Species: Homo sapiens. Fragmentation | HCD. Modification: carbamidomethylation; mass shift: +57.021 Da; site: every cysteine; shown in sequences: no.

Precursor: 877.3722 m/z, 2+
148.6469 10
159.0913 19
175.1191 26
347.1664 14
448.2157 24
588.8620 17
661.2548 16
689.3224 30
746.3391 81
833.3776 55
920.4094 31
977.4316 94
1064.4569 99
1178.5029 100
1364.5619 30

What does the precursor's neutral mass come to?
A neutral mass of 1752.730 Da follows from (m/z − 1.00728) × 2.

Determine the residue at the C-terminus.
Residue: arginine (R).

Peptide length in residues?
Residues: 19.

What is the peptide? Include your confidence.
SSAGSWNSGSSGPGSTGN(+0.98)R - 99%

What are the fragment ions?
ion	m/z
imm. W	159.0913
y1	175.1191
y3	347.1664
y4	448.2157
y7	689.3224
y8	746.3391
y9	833.3776
y10	920.4094
y11	977.4316
y12	1064.4569
y13	1178.5029
y14	1364.5619

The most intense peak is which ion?
The ion observed at m/z 1178.5029 is y13. It represents the last 13 residues (NSGSSGPGSTGNR), charge 1+.

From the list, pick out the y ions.
y1, y3, y4, y7, y8, y9, y10, y11, y12, y13 and y14.

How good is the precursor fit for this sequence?
The calculated m/z equals 877.3722; accordingly, the error equals 0.0 ppm.